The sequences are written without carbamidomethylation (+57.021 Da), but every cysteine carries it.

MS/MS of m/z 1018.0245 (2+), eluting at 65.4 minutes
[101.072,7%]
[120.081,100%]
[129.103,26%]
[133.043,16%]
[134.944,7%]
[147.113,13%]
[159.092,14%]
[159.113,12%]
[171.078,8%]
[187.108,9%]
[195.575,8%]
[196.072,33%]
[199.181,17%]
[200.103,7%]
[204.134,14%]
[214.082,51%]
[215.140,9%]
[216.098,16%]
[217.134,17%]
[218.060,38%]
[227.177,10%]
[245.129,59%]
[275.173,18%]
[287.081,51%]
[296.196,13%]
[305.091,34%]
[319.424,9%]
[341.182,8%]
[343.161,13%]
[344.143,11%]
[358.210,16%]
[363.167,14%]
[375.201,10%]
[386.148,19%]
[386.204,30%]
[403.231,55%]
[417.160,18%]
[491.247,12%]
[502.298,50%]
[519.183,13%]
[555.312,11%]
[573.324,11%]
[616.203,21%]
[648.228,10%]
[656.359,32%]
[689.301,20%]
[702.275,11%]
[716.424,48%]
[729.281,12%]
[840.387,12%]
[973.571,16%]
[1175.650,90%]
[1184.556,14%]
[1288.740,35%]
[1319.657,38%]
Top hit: GCSVDDIITTSAVTLVQAGK
Est. probability: 99%
Modifications: only the fixed ones
Molecular formula: C85H147N23O32S
Calculated monoisotopic mass: 2034.0303 Da
Precursor error: +2.0 ppm
Share of listed intensity explained: 54%
Cleavages seen: 12 of 19
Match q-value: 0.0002
From protein: Phosphate acetyltransferase (pta, S6A3H8)
Precursor neutral mass: 2034.034 Da
Order not fixed by the main ion series: G1-C2, V4-D5, D6-I7, S11-V13, T14-L15
Marked peaks:
[101.072,7%] (Q immonium)
[120.081,100%] (n/a)
[129.103,26%] (y1-H2O)
[133.043,16%] (C(cam) immonium)
[134.944,7%] (n/a)
[147.113,13%] (y1)
[159.092,14%] (n/a)
[159.113,12%] (n/a)
[171.078,8%] (n/a)
[187.108,9%] (y2-NH3)
[195.575,8%] (n/a)
[196.072,33%] (n/a)
[199.181,17%] (int II-CO)
[200.103,7%] (int QA)
[204.134,14%] (y2)
[214.082,51%] (n/a)
[215.140,9%] (int IT)
[216.098,16%] (n/a)
[217.134,17%] (n/a)
[218.060,38%] (b2)
[227.177,10%] (int II)
[245.129,59%] (n/a)
[275.173,18%] (y3)
[287.081,51%] (b3-H2O)
[296.196,13%] (n/a)
[305.091,34%] (b3)
[319.424,9%] (n/a)
[341.182,8%] (n/a)
[343.161,13%] (n/a)
[344.143,11%] (int DDI)
[358.210,16%] (n/a)
[363.167,14%] (n/a)
[375.201,10%] (n/a)
[386.148,19%] (b4-H2O)
[386.204,30%] (y4-NH3)
[403.231,55%] (y4)
[417.160,18%] (int SVDD)
[491.247,12%] (n/a)
[502.298,50%] (y5)
[519.183,13%] (b5)
[555.312,11%] (n/a)
[573.324,11%] (n/a)
[616.203,21%] (b6-H2O)
[648.228,10%] (n/a)
[656.359,32%] (n/a)
[689.301,20%] (n/a)
[702.275,11%] (n/a)
[716.424,48%] (y7)
[729.281,12%] (b7-H2O)
[840.387,12%] (n/a)
[973.571,16%] (y10)
[1175.650,90%] (y12)
[1184.556,14%] (n/a)
[1288.740,35%] (y13)
[1319.657,38%] (n/a)

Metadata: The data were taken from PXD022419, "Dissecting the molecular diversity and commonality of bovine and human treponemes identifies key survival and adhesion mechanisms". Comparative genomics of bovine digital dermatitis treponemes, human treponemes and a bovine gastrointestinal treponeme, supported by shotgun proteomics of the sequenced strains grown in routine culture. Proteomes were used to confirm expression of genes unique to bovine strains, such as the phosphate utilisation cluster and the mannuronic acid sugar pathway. Sample details: organism: Treponema pedis; material: cell pellet. Protein digestion was performed with trypsin. The spectra were recorded on Q Exactive.